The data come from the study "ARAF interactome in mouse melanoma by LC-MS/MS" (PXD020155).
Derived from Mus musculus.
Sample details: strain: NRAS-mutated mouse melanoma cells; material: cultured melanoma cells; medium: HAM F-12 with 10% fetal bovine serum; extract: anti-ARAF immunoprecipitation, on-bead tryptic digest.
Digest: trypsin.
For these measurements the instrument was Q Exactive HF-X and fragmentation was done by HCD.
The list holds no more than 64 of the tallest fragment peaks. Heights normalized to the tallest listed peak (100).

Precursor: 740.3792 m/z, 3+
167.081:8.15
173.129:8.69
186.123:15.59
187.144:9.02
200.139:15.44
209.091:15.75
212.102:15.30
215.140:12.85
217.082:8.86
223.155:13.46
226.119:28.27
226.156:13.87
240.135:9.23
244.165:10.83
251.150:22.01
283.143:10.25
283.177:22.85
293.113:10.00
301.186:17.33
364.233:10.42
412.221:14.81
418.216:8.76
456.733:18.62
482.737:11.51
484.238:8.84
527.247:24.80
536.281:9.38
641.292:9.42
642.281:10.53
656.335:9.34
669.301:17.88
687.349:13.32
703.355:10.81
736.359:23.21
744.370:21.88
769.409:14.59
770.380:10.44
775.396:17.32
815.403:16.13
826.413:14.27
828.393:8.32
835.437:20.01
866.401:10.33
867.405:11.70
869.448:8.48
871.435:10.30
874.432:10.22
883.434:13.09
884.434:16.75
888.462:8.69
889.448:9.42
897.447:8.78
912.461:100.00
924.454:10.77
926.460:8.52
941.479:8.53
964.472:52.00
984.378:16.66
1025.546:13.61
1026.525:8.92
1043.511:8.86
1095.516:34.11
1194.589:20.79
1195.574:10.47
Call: GHIDLAEVEMVIPAGPSMGAPK
P(correct): 0.98
Modified residues: none
Calculated mass: 2218.1126 Da
Backbone bonds with an ion: 13 of 21
Protein: Myotubularin-related protein 13 (Sbf2, E9PXF8)
Location: 1810-1831
Species: Mus musculus
Neutral mass: 2218.116 Da
Order not shown by the fragments: G1-D4, A6-E7, P16-M18, G19-A20, P21-K22
Peak assignments: 244.17 -> y2, 687.35 -> y7, 744.37 -> y8, 815.40 -> y9, 912.46 -> y10, 456.73 -> y10 2+, 1025.55 -> y11, 212.10 -> b4 2+, 536.28 -> b5, 736.36 -> b7, 835.44 -> b8, 418.22 -> b8 2+, 964.47 -> b9, 482.74 -> b9 2+, 1095.52 -> b10, 1194.59 -> b11, 924.45 -> b18 2+, 226.16 -> y2-H2O, 223.16 -> int HI-CO, 226.12 -> int PAG, 251.15 -> int HI